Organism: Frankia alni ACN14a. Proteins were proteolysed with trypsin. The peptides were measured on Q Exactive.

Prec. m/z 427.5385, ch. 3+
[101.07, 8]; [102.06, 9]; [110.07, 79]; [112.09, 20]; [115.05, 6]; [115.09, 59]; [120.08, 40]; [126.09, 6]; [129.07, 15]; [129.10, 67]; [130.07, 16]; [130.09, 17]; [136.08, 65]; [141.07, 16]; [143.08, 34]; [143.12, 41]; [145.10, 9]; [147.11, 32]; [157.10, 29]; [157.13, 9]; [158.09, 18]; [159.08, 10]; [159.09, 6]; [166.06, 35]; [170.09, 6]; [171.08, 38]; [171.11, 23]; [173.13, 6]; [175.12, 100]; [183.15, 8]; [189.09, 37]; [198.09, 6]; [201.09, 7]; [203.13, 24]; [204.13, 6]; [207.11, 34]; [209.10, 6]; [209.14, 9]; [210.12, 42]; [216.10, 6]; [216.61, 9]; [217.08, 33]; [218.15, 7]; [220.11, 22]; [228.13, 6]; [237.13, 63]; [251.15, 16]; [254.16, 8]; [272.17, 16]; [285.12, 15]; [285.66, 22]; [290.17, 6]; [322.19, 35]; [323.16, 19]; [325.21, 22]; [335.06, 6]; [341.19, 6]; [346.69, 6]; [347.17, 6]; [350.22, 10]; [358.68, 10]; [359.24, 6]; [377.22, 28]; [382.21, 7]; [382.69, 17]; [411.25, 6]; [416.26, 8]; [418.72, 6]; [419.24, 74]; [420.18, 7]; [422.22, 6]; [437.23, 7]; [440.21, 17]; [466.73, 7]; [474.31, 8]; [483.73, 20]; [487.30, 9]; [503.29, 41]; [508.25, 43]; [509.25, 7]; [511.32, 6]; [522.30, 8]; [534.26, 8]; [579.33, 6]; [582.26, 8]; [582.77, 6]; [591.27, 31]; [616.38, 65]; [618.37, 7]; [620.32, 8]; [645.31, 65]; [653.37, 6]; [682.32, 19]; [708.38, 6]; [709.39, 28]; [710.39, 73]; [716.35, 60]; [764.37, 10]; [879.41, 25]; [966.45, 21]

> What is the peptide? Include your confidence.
{"VGGTSYAHGEFR": "very high, 99%"}

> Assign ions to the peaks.
- y1, 175.12
- imm H, 110.07
- a2, 129.10
- imm Y, 136.08
- y5, 645.31
- y6, 716.35
- y4, 508.25
- imm F, 120.08
- y2, 322.19
- y11^2, 591.27
- b2, 157.10
- y7, 879.41
- y8, 966.45
- imm R-17, 112.09
- y8^2, 483.73
- y5^2, 323.16
- y1-17, 158.09
- y7^2, 440.21
- y6^2, 358.68
- imm E, 102.06
- y9^2, 534.26
- y11-18^2, 582.26
- int GGT-18, 198.09
- int GGT, 216.10